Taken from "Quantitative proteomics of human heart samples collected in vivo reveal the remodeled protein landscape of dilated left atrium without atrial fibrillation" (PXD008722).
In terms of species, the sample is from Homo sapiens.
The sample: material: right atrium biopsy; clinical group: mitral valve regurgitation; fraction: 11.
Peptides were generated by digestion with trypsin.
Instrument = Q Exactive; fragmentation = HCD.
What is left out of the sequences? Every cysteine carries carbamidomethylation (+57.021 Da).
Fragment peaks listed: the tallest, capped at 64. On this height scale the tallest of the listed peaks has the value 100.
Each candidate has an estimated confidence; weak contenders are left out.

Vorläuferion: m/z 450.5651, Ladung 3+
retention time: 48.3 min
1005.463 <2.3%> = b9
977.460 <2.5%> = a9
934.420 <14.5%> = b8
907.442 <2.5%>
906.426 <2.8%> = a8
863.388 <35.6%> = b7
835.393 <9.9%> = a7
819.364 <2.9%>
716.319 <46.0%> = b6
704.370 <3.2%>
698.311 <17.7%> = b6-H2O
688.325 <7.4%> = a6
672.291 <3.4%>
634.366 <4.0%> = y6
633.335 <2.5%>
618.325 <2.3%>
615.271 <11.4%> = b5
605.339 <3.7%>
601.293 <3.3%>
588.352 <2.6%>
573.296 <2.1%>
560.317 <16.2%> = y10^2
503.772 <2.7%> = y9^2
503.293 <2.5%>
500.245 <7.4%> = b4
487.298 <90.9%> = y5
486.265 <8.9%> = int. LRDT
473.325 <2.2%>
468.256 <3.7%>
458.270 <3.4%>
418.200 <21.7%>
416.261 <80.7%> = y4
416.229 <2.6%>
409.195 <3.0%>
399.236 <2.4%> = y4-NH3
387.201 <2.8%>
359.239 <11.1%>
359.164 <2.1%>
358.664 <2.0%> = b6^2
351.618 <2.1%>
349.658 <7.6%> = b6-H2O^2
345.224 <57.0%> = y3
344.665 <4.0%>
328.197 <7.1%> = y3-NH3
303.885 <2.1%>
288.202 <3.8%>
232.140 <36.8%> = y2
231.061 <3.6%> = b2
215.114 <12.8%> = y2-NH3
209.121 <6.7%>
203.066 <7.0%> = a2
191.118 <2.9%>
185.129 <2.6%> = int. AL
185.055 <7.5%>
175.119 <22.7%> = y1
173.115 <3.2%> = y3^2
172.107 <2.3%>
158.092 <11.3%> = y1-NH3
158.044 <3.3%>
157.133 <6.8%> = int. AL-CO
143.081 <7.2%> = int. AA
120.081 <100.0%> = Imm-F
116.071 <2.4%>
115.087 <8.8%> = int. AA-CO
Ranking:
1. N(+0.98)DLRDTFAALGR (0.95)
PTMs: deamidation on N1
Formula: C57H92N18O20
Precursor mass error: -0.0 ppm
Intensity explained: 85%
Bonds covered: 10 of 11
Protein's organism: Homo sapiens
Neutral mass: 1348.673 Da